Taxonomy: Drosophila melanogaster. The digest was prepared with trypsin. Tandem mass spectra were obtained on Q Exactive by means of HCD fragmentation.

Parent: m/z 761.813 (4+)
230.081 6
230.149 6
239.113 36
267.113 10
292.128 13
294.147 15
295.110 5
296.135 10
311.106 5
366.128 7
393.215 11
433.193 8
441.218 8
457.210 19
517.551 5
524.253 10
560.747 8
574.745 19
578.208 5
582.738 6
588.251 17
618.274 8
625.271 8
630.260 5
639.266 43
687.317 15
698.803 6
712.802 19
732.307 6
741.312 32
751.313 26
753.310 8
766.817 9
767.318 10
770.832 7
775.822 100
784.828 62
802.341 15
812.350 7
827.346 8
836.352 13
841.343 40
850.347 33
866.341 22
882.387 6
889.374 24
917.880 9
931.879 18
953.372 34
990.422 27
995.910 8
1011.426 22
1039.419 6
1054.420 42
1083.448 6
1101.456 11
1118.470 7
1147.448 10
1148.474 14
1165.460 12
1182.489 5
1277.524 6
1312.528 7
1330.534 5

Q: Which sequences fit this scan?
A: THGHGQTYEHEFGSMYQTSDYMYM[Oxidation]K
Probability: 98%
Could also be: none found

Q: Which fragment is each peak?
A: 230.149 y2-CH4SO, 239.113 b2, 292.128 YQ internal, 294.147 y2, 295.110 MY internal, 296.135 b3, 311.106 YM[Oxidation] internal, 366.128 SDY internal, 393.215 y3-CH4SO, 433.193 b4, 457.210 y3, 524.253 y4-CH4SO, 574.745 b10 2+, 582.738 y9-H2O 2+, 588.251 y4, 618.274 b6, 630.260 b11-H2O 2+, 639.266 b11 2+, 687.317 y5-CH4SO, 712.802 b12 2+, 732.307 b13-H2O 2+, 741.312 b13 2+, 751.313 y5, 775.822 b14-H2O 2+, 784.828 b14 2+, 802.341 y6-CH4SO, 841.343 b15-H2O 2+, 850.347 b15 2+, 866.341 y6, 882.387 b8, 889.374 y7-CH4SO, 931.879 b16 2+, 953.372 y7, 990.422 y8-CH4SO, 995.910 b17 2+, 1011.426 b9, 1054.420 y8, 1148.474 b10, 1165.460 y9-NH3, 1182.489 y9, 1277.524 b11